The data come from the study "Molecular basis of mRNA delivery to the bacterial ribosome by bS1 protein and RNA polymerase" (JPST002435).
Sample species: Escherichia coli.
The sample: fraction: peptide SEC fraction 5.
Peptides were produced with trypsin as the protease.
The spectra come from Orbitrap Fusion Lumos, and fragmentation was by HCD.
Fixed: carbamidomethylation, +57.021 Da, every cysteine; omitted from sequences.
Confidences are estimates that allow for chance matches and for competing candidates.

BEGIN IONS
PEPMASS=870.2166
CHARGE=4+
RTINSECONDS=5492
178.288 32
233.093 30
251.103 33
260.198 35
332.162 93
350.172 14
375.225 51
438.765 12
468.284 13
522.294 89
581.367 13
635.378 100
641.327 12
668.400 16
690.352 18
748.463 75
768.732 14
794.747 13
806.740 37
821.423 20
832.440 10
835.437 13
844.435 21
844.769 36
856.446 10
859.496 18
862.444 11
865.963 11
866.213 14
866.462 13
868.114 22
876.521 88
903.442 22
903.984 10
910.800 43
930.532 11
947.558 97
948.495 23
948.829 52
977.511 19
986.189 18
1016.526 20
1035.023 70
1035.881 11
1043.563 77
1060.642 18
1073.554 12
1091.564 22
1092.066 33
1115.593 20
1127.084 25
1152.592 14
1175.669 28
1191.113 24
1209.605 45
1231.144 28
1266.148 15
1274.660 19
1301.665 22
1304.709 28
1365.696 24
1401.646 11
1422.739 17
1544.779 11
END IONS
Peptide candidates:
#1 YSVPGVTLISPPPHHDIYSIEDLAQLIFDLK | 0.99
PTMs: none | Elemental formula: C163H249N37O47 | Matched intensity: 69% | Bonds covered: 14 of 30 | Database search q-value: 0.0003 | Measured neutral mass: 3476.837 Da | Residues whose order the peaks leave open: Y1-S2, P4-I9, P11-I20, L30-K31
Peak assignments: 233.093 = b2-H2O+; 251.103 = b2+; 260.198 = y2+; 332.162 = b3-H2O+; 350.172 = b3+; 375.225 = y3+; 438.765 = y7++; 468.284 = internal PGVTL; 522.294 = y4+; 581.367 = internal PGVTLI; 635.378 = y5+; 748.463 = y6+; 806.740 = b22+++; 844.435 = b23+++; 844.769 = b23+++ M+1; 859.496 = y7-NH3+; 865.963 = prec-NH3++++; 866.213 = prec-NH3++++ M+1; 866.462 = prec-NH3++++ M+2; 868.114 = b24+++; 876.521 = y7+; 910.800 = b25+++; 930.532 = b9+; 947.558 = y8+; 986.189 = b27+++; 1043.563 = y28+++; 1060.642 = y9+; 1073.554 = b29+++; 1175.669 = y10+; 1209.605 = b22++; 1231.144 = y21++; 1266.148 = b23++; 1274.660 = y22++; 1301.665 = b24++; 1304.709 = y11+; 1365.696 = b25++